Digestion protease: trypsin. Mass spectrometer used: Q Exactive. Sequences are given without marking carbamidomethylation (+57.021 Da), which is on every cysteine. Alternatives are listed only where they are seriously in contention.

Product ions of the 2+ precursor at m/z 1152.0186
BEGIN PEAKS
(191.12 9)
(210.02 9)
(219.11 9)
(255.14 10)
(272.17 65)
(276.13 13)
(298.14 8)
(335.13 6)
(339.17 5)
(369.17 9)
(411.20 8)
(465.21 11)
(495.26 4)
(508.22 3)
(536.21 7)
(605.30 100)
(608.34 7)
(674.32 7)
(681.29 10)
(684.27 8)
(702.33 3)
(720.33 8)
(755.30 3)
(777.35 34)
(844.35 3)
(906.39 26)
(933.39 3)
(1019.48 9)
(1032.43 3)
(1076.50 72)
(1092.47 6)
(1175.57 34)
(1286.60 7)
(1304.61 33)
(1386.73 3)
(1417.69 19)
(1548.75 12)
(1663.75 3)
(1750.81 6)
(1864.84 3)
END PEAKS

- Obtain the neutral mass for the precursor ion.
  The calculation (m/z − 1.00728) × 2 returns 2302.023 Da.

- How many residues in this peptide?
  A total of 21 residues.

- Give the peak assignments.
  m/z 272.17: y2 +PR
m/z 605.30: y5 +GFE
m/z 720.33: y6 +N(+0.98)
m/z 777.35: y7 +G
m/z 906.39: y8 +E
m/z 1019.48: y9 +I
m/z 1076.50: y10 +G
m/z 1175.57: y11 +V
m/z 1304.61: y12 +E
m/z 1417.69: y13 +L
m/z 1548.75: y14 +M
m/z 1663.75: y15 +D
m/z 1750.81: y16 +S
m/z 1864.84: y17 +N
m/z 219.11: b2 +AF
m/z 276.13: b3 +G
m/z 755.30: b7
m/z 255.14: y2-NH3
m/z 702.33: y6-H2O
m/z 1286.60: y12-H2O
m/z 536.21: b5-NH3
m/z 191.12: a2
m/z 335.13: int(GYN)

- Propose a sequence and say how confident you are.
  1. AFGYNSDMLEVGIEGN(+0.98)GFEPR 0.99

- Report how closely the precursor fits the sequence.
  The calculated m/z comes out at 1152.0179, for an error of +0.6 ppm.